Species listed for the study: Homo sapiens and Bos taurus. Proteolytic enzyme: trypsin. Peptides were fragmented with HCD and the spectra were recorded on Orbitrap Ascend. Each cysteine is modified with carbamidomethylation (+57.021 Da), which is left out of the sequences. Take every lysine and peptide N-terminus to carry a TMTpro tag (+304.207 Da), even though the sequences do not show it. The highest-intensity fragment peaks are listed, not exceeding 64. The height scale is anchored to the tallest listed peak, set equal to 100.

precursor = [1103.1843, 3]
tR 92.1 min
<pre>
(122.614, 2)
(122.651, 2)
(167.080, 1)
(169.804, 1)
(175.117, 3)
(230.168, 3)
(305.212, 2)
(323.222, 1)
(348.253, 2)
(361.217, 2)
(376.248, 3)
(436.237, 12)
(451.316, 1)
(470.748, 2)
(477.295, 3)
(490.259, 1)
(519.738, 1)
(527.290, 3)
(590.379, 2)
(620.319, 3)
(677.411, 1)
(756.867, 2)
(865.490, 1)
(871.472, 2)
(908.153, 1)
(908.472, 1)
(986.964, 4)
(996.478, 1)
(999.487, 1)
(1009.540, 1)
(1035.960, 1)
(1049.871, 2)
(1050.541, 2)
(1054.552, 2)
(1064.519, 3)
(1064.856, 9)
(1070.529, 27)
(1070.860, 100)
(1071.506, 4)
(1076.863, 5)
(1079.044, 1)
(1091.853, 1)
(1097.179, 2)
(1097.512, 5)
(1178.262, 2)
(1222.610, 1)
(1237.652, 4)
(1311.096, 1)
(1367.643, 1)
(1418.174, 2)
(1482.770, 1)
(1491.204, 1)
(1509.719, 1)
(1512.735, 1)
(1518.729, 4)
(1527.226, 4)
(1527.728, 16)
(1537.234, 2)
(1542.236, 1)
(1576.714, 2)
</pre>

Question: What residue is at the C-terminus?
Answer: Residue: arginine (R).

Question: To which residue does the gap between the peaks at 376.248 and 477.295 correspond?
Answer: They sit 101.047 apart, and that matches threonine (T) (residue mass 101.048).

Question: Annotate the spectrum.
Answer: y1 +R = 175.117, y3 +VS = 361.217, y4 +E = 490.259, y7 +PQR = 871.472, y7^2 = 436.237, y8^2 +S[Phospho] = 519.738, y18^2 = 1035.960, b1 +A = 376.248, b2 +T = 477.295, b3 +L = 590.379, b4 +S = 677.411, b6 +ST = 865.490, b8 +SG = 1009.540, b10 +LD = 1237.652, y8-98^2 = 470.748, y9-98^2 = 527.290, y11-98^2 = 620.319, y14-98 = 1512.735, y14-98^2 = 756.867, y18-98^2 = 986.964, a1 = 348.253, precursor-98^3 = 1070.529, precursor-18^3 = 1097.179, precursor-17^3 = 1097.512, intact tag = 305.212, precursor-98^3 iso1 = 1070.860

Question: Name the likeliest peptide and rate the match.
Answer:
#1 ATLSSTSGLDLMSESGEGEIS[Phospho]PQREVSR (prob. 0.99)

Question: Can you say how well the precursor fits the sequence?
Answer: Theoretical m/z 1103.1943; mass error -9.1 ppm.